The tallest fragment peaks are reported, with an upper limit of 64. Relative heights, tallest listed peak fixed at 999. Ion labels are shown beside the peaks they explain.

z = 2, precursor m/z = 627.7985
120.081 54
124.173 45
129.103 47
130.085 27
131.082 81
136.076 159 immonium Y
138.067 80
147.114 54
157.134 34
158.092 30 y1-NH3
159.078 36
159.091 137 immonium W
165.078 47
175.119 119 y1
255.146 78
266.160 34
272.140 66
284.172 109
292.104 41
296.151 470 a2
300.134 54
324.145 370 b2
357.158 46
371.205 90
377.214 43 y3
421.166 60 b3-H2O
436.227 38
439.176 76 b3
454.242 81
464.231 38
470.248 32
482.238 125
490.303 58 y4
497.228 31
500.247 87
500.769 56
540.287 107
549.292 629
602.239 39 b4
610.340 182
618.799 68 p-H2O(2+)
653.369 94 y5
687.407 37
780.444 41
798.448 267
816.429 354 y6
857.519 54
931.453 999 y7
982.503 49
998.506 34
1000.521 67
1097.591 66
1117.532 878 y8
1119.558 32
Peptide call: HWDYYLTTR
How sure: 99%
Mass error: -0.4 ppm
Explained intensity: 56%
Cleavages seen: 7 of 8
Protein: Dipeptidyl-peptidase 5 (AO090011000795-A, Q9Y8E3)
Protein's organism: Aspergillus oryzae

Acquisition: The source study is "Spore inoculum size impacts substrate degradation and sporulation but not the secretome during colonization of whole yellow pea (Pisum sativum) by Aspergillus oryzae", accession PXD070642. The study covers Lathyrus oleraceus and Aspergillus oryzae RIB40. Conditions of this sample: material: aqueous extract of colonized pea; time: 7 days; medium: whole yellow pea (solid-state fermentation). The protease here was trypsin. MS/MS acquired on Orbitrap Exploris 480.